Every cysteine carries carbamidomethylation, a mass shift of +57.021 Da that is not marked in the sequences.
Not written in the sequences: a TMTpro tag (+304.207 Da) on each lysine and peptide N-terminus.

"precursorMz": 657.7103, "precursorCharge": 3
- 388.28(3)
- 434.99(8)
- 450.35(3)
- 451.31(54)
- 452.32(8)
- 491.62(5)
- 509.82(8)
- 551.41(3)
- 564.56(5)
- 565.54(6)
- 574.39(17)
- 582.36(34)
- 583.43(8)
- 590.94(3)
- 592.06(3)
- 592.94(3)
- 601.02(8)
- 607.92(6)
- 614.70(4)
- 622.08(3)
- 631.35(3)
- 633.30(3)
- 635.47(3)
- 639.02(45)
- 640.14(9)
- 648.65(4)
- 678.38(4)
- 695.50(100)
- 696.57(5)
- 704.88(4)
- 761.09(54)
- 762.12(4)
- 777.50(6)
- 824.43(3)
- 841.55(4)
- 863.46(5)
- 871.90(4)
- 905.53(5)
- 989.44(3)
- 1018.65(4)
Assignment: ELMVQLEELMK - 0.99
PTMs: only the fixed ones; Chemical formula: C75[13C]14H153N15[15N]4O25S2; Calculated monoisotopic mass: 1970.1078 Da; Precursor error: +0.7 ppm; Intensity explained: 76%; Source protein: Dystrobrevin beta (DTNB, O60941); Protein positions: 505-515; Species: Homo sapiens
Assignments:
695.50 → y3+
761.09 → b10++
451.31 → y1+
639.02 → b8++
582.36 → y2+
574.39 → b7++
583.43 → y2+ M+1
509.82 → b6++
452.32 → y1+ M+1
777.50 → b4+
696.57 → y3+ M+1
905.53 → b5+
678.38 → b3+
1018.65 → b6+
824.43 → y4+

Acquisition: Organism(s): Homo sapiens. Experimental condition: material: retina (macular punch inferior to fovea); mixed in multiplex: post-mortem interval 12 h and 18 h, 7 donors; fraction: high pH fraction 30% acetonitrile. Cleavage enzyme: trypsin. Instrument: Orbitrap Eclipse, CID. Low-resolution MS/MS; allow 0.5 m/z on fragment masses.